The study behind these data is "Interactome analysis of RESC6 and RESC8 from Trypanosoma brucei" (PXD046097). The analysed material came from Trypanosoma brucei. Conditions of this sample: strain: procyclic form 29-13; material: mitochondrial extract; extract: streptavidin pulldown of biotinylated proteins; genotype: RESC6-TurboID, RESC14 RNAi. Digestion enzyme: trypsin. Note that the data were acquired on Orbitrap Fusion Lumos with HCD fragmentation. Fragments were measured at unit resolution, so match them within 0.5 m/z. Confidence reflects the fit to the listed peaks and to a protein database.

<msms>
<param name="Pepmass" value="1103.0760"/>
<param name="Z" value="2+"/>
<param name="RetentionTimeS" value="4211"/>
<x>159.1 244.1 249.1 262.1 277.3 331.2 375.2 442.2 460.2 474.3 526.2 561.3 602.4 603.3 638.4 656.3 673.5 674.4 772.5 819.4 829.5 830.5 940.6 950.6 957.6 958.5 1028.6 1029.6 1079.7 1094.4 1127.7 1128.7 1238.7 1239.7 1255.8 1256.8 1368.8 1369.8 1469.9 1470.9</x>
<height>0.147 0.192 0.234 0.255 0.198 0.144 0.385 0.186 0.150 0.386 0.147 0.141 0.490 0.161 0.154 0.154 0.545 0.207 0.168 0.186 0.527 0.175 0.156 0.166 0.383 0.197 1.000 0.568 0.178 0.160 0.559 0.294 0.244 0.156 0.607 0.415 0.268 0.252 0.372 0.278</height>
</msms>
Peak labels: 1028.6 (y11) | 1255.8 (y13) | 1029.6 (y11 isotope) | 1127.7 (y12) | 673.5 (y7) | 829.5 (y9) | 602.4 (y6) | 1256.8 (y13 isotope) | 474.3 (y4) | 375.2 (y3) | 957.6 (y10) | 1469.9 (y15) | 1128.7 (y12 isotope) | 1470.9 (y15 isotope) | 1368.8 (y14) | 262.1 (y2) | 1369.8 (y14 isotope) | 1238.7 (y13-NH3) | 249.1 (a2) | 674.4 (y7 isotope) | 277.3 (b2) | 958.5 (y10 isotope) | 819.4 (b7-H2O) | 830.5 (y9 isotope) | 772.5 (y8) | 950.6 (b8) | 603.3 (y6 isotope) | 1094.4 (prec-H2O 2+) | 1239.7 (y13-NH3 isotope) | 940.6 (y10-NH3) | 656.3 (y7-NH3)
What it could be:
1. YLSENETLQVAQGVAGAVLDK [99%]
Mods: none
Theoretical neutral mass: 2204.1325 Da
Matched intensity: 88%
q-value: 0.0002
From protein: Inosine-5'-monophosphate dehydrogenase (P50098)
Location: 424-444
Precursor neutral mass: 2204.137 Da
Order not shown by the fragments: Y1-L2, S3-E6, G16-A17, D20-K21